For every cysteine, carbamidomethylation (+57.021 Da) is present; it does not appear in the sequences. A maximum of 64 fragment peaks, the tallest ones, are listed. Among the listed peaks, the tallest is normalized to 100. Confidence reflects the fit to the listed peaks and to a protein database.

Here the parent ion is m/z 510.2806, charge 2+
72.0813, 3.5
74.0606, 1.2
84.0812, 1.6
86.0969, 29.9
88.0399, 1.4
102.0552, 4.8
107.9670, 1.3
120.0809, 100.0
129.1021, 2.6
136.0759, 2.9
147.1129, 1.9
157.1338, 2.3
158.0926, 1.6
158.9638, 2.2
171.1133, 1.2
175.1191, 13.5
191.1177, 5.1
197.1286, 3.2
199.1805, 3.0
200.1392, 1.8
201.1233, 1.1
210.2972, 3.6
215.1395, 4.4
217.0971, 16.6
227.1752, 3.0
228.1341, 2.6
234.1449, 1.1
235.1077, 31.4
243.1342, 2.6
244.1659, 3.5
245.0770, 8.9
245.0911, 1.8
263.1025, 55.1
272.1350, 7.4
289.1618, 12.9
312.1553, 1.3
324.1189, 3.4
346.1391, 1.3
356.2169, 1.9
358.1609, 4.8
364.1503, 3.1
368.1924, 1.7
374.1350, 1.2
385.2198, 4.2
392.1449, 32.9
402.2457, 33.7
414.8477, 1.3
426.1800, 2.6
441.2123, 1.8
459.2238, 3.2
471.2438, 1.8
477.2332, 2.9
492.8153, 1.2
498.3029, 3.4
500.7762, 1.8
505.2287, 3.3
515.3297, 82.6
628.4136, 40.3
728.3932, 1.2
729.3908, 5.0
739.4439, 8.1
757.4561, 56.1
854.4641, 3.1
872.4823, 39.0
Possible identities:
1. FDEILLNR: 99%
Theoretical neutral mass: 1018.5447 Da; Intensity explained: 88%; Bonds covered: 7 of 7; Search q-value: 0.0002; Protein match: histidine kinase (NVIE_026350, A0A060HK76); Location: 203-210; Precursor neutral mass: 1018.547 Da
Peak identities: 86.0969 = L/I immonium; 88.0399 = D immonium; 102.0552 = E immonium; 120.0809 = F immonium; 158.0926 = y1-NH3; 175.1191 = y1; 199.1805 = int IL-CO; 200.1392 = int LN-CO; 215.1395 = int EI-CO; 227.1752 = int IL; 228.1341 = int LN; 235.1077 = a2; 243.1342 = int EI; 245.0770 = int DE; 245.0911 = b2-H2O; 263.1025 = b2; 272.1350 = y2-NH3; 289.1618 = y2; 356.2169 = int EIL; 358.1609 = int DEI; 364.1503 = a3; 374.1350 = b3-H2O; 385.2198 = y3-NH3; 392.1449 = b3; 402.2457 = y3; 471.2438 = int DEIL; 477.2332 = a4; 498.3029 = y4-NH3; 505.2287 = b4; 515.3297 = y4; 628.4136 = y5; 739.4439 = y6-H2O; 757.4561 = y6; 872.4823 = y7

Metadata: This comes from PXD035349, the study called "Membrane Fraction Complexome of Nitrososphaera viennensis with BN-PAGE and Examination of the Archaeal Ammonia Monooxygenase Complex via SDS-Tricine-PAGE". Sample origin: Nitrososphaera viennensis EN76. Recorded for this sample: strain: EN76; material: membrane fraction; medium: freshwater medium with ammonium chloride and pyruvate; setting: continuous bioreactor culture; extract: n-dodecyl-beta-D-maltoside solubilised membrane proteins, gel bands. enzyme=trypsin. These spectra were measured on Q Exactive HF. The peak lists were processed by MaxQuant, which moves fragments of known charge to their 1+ m/z.